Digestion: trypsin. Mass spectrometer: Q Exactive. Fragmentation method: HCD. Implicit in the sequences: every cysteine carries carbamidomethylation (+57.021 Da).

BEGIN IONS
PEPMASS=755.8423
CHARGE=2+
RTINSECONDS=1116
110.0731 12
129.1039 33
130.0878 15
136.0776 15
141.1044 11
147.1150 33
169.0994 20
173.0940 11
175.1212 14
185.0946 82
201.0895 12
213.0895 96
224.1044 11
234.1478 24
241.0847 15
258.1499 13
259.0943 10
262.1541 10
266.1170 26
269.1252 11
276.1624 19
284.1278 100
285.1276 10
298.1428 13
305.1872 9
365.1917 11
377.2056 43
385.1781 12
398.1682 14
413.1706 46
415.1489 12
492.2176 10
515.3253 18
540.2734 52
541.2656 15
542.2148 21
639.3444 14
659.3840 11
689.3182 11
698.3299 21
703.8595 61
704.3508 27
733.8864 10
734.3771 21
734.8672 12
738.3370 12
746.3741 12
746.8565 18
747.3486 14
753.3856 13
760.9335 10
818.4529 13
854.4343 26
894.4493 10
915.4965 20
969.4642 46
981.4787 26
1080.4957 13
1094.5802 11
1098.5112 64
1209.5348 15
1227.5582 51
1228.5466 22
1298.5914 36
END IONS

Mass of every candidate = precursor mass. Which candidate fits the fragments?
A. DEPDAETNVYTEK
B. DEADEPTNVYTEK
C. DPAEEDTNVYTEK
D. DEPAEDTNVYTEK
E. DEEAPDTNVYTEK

Best fit: C

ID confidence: 99%
Interpreted peaks: 129.10 [y1-H2O], 130.09 [y1-NH3], 136.08 [imm. Y], 141.10 [int PA-CO], 147.12 [y1], 169.10 [int PA], 173.09 [int AE-CO], 185.09 [a2], 201.09 [int AE], 213.09 [b2], 241.08 [int EE-H2O], 258.15 [y2-H2O], 259.09 [int EE], 266.12 [b3-H2O], 276.16 [y2], 284.13 [b3], 298.14 [int PAE], 377.21 [y3], 385.18 [a4], 413.17 [b4], 540.27 [y4], 542.21 [b5], 639.34 [y5], 689.32 [y12-H2O^2], 698.33 [y12^2], 753.39 [y6], 854.43 [y7], 969.46 [y8], 1080.50 [y9-H2O], 1098.51 [y9], 1209.53 [y10-H2O], 1227.56 [y10], 1298.59 [y11]